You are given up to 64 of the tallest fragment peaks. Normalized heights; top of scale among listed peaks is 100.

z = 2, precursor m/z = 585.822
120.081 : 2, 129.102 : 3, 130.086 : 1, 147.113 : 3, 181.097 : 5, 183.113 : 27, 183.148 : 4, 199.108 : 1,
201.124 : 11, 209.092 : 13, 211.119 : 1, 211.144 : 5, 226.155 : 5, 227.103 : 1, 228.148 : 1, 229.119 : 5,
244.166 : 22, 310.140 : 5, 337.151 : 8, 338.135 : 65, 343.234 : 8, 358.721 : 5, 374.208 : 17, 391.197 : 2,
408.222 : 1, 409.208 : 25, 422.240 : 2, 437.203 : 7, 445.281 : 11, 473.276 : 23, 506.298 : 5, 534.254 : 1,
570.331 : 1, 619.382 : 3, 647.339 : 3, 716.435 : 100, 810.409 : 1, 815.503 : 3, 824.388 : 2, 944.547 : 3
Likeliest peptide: EPQ(deam)VPLYVPK (near certain, 99%)
Modifications: deamidation on Q3 | Formula: C56H87N11O16 | Matched intensity: 77% | Protein match: Epidermal growth factor receptor kinase substrate 8-like protein 2 (EPS8L2, Q9H6S3) | Residues: 409-418 | Taxon: Homo sapiens | Neutral mass: 1169.629 Da | Residues the ladder does not order: E1-P2
Ions assigned: 716.435 = y6; 338.135 = b3-H2O; 473.276 = int(VPLY); 244.166 = y2; 374.208 = int(PLY); 209.092 = b2-H2O; 201.124 = int(Q(deam)V-CO); 343.234 = y3; 437.203 = b4-H2O; 211.144 = int(PL); 229.119 = int(Q(deam)V); 506.298 = y4; 358.721 = y6++; 226.155 = y2-H2O; 183.148 = int(PL-CO); 129.102 = y1-H2O; 944.547 = y8; 647.339 = b6-H2O; 815.503 = y7; 619.382 = y5; 147.113 = y1; 534.254 = b5-H2O; 227.103 = b2; 130.086 = y1-NH3; 199.108 = a2; 570.331 = int(PLYVP); 810.409 = b7-H2O

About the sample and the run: The sample comes from Homo sapiens. The proteins underwent trypsin digestion. Fragmentation technique: HCD.